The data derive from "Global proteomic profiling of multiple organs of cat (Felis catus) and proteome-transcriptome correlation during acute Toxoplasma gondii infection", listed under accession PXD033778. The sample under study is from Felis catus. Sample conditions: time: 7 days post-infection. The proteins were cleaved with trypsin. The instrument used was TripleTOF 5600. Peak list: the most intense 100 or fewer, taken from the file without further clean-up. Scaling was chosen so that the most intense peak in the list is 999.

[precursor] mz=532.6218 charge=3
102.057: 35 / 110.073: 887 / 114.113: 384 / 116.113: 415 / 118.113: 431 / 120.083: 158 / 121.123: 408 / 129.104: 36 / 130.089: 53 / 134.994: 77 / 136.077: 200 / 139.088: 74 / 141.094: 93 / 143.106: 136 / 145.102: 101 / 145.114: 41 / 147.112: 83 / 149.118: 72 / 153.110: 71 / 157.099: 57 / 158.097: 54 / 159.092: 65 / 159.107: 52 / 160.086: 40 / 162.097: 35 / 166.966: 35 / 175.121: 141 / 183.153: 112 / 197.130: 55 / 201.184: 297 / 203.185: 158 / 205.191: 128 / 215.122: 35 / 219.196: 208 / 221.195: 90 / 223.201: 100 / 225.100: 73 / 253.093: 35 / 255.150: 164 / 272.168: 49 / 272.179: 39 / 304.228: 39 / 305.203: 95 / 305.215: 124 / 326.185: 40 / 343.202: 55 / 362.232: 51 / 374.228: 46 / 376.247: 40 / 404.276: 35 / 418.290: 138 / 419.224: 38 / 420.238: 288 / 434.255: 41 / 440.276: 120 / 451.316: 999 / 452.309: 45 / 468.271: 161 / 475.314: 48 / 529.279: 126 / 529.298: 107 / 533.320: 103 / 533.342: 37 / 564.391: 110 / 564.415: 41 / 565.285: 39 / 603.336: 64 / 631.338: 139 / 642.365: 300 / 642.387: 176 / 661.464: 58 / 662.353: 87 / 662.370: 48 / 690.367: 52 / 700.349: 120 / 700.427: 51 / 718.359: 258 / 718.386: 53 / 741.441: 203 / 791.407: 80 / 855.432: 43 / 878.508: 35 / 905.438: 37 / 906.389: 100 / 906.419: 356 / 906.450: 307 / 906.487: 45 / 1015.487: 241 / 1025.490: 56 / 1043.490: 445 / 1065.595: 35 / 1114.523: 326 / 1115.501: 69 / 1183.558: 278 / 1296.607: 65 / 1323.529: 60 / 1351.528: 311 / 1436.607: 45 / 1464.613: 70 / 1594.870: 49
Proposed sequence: [iTRAQ8plex]-YYSHVLWAPR (confidence 99%)
Modified residues: an iTRAQ 8-plex tag on the N-terminus; Error: -8.0 ppm; Taxon: Felis catus; Neutral mass: 1594.844 Da; Residues whose order the peaks leave open: none
Marked peaks:
  110.073 imm H
  114.113 reporter
  116.113 reporter
  118.113 reporter
  121.123 reporter
  136.077 imm Y
  159.092 imm W
  175.121 y1
  255.150 y2-NH3
  272.168 y2
  326.185 y3-NH3
  343.202 y3
  440.276 a1
  468.271 b1
  529.279 y4
  603.336 a2
  631.338 b2
  642.365 y5
  690.367 a3
  700.349 b3-H2O
  718.359 b3
  741.441 y6
  855.432 b4
  878.508 y7